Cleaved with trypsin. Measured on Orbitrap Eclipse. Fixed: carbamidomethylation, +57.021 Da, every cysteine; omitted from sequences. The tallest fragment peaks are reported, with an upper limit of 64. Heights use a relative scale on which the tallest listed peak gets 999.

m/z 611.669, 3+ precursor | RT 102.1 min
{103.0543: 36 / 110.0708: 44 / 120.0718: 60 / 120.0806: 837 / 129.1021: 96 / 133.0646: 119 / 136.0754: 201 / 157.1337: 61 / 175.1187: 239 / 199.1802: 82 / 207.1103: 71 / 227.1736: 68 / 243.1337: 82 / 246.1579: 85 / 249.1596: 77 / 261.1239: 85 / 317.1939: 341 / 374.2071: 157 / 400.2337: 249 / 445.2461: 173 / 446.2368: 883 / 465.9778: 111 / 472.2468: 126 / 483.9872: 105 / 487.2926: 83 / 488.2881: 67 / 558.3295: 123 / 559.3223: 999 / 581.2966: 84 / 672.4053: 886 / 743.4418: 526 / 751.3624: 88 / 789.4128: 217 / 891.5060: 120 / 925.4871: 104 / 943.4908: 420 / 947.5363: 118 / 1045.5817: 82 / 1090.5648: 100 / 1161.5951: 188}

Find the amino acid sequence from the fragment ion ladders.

Precursor m/z = 611.669, charge = 3+, neutral mass = 1831.985 Da.

The y ladder begins at 19.018 (water plus a proton) and is read from the C-terminus:
y1 175.1187: +156.1009 = R
y2 246.1579: +71.0392 = A
y3 317.1939: +71.0360 = A
y4 446.2368: +129.0429 = E
y5 559.3223: +113.0855 = L/I
y6 672.4053: +113.0830 = L/I
y7 743.4418: +71.0365 = A
y9 947.5363: +204.0945 = possibly F + G
Subtracting the last y ion from MH+: 885.46 = an unassigned stretch

Beginning at a proton (1.007), read the b ions from the N-terminus:
b 374.2071: +373.1998 = an unassigned stretch
b 487.2926: +113.0855 = L/I
b 558.3295: +71.0369 = A
b 789.4128: +231.0833 = possibly A + C(+57.02)
b 943.4908: +154.0780 = possibly G + P
b 1090.5648: +147.0740 = F
b 1161.5951: +71.0303 = A

Between the cleavages of b 789.4128 and y 947.5363, by the precursor mass: 97.05 = P
Between the cleavages of b 943.4908 and y 947.5363, by the precursor mass: 57.03 = G

Partial sequence: (373.1998 Da)LA(231.0833 Da)PGFALLEAAR. Mass does not tell L from I, so L stands for either.

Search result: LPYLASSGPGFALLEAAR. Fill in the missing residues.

373.1998: LPY, 373.200 by calculation
231.0833: SSG, 231.086 by calculation
Calculated mass 1831.983 Da; observed 1831.985 Da.

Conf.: secure
Labelled peaks: 559.3223 = y5+, 672.4053 = y6+, 446.2368 = y4+, 120.0806 = imm F, 743.4418 = y7+, 943.4908 = b10+, 317.1939 = y3+, 175.1187 = y1+, 789.4128 = b8+, 136.0754 = imm Y, 1161.5951 = b12+, 445.2461 = PYLA internal, 374.2071 = b3+, 558.3295 = b5+, 947.5363 = y9+, 925.4871 = b10-H2O+, 1090.5648 = b11+, 261.1239 = PY internal, 246.1579 = y2+, 487.2926 = b4+, 243.1337 = LE internal, 199.1802 = LL-CO internal, 227.1736 = LL internal